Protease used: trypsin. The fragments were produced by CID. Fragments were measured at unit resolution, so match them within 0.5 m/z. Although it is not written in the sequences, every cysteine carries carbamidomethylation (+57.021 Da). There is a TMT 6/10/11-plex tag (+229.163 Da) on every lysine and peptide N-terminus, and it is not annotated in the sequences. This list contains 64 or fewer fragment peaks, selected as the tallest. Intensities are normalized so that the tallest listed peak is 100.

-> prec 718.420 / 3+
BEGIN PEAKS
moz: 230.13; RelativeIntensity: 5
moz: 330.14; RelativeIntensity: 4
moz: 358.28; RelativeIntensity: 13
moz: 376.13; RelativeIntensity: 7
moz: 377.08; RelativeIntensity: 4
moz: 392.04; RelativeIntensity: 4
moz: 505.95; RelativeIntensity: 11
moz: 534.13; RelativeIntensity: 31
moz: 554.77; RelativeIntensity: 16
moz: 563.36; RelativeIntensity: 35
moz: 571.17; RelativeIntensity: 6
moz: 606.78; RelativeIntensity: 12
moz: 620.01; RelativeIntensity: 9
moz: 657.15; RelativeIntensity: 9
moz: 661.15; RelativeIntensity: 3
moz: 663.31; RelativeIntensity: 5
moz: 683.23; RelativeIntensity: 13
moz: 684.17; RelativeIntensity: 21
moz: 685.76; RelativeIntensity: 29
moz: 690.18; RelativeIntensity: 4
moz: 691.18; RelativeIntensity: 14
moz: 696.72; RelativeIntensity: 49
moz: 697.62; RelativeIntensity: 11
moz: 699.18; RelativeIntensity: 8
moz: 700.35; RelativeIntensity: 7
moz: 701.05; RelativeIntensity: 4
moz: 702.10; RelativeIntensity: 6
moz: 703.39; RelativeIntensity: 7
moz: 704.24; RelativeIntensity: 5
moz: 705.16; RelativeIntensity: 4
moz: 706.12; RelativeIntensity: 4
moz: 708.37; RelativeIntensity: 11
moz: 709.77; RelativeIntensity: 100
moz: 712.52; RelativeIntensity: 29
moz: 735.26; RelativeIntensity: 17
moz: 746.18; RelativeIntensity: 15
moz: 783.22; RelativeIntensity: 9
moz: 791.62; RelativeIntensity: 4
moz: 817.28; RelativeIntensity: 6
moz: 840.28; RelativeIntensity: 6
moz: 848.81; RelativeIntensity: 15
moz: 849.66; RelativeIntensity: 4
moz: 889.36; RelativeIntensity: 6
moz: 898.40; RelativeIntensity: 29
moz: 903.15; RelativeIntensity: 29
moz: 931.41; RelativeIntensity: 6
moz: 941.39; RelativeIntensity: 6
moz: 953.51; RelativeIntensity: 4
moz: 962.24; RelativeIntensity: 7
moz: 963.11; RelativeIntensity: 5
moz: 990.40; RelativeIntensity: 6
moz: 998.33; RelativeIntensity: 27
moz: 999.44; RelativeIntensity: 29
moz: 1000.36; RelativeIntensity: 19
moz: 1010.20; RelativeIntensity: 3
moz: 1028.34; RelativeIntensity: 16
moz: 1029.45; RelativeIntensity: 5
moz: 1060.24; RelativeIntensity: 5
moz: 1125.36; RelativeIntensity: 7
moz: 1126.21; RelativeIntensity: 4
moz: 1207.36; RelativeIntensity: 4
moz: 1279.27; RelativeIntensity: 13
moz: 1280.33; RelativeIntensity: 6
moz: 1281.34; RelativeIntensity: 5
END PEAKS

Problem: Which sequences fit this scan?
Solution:
1. QVNIVGTSPPSQPSRK - 99%

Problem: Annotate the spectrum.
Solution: 376.13: y1, 931.41: y6, 606.78: y9²⁺, 657.15: y10²⁺, 685.76: y11²⁺, 735.26: y12²⁺, 848.81: y14²⁺, 898.40: y15²⁺, 571.17: b3, 684.17: b4, 783.22: b5, 840.28: b6, 941.39: b7, 699.18: y4-NH3, 330.14: a1, 563.36: y8²⁺ or b9²⁺, 1028.34: y7 or b8, 712.52: p-H2O³⁺

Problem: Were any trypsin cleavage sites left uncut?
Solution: n = 1; after R15.

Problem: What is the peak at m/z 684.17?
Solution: Peak at m/z 684.17, assigned b4: the first 4 residues (QVNI), charge 1+.

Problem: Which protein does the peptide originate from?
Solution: Protein sidekick-2 (Sdk2, Q6V4S5), residues 1077 to 1092.